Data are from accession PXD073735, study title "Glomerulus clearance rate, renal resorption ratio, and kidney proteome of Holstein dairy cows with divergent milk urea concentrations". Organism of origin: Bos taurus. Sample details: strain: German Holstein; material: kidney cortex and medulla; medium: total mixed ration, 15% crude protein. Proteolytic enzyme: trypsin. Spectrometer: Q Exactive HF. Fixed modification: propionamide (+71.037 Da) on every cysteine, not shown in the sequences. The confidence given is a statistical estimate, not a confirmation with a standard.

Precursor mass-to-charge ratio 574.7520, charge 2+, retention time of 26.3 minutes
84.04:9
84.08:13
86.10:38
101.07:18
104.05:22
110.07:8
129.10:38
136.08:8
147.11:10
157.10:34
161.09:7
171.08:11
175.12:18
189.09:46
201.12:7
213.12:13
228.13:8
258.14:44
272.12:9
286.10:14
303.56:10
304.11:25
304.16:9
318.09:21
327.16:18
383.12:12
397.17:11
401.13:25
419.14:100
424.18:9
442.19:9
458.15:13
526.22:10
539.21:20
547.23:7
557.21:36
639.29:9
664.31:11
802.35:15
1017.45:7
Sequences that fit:
#1 MSQYLESM[Dioxidation]K (0.75)
Neutral mass: 1147.489 Da
Assignments:
84.04:9 "E-H2O immonium"
84.08:13 "K-NH3 immonium"
86.10:38 "L/I immonium"
101.07:18 "Q immonium"
104.05:22 "M immonium"
110.07:8 "unknown"
129.10:38 "y1-H2O"
136.08:8 "Y immonium"
147.11:10 "y1"
157.10:34 "unknown"
161.09:7 "unknown"
171.08:11 "unknown"
175.12:18 "unknown"
189.09:46 "unknown"
201.12:7 "unknown"
213.12:13 "unknown"
228.13:8 "unknown"
258.14:44 "unknown"
272.12:9 "unknown"
286.10:14 "unknown"
303.56:10 "unknown"
304.11:25 "unknown"
304.16:9 "unknown"
318.09:21 "unknown"
327.16:18 "unknown"
383.12:12 "unknown"
397.17:11 "y3"
401.13:25 "unknown"
419.14:100 "unknown"
424.18:9 "unknown"
442.19:9 "unknown"
458.15:13 "unknown"
526.22:10 "y4"
539.21:20 "unknown"
547.23:7 "unknown"
557.21:36 "unknown"
639.29:9 "y5"
664.31:11 "unknown"
802.35:15 "y6"
1017.45:7 "y8"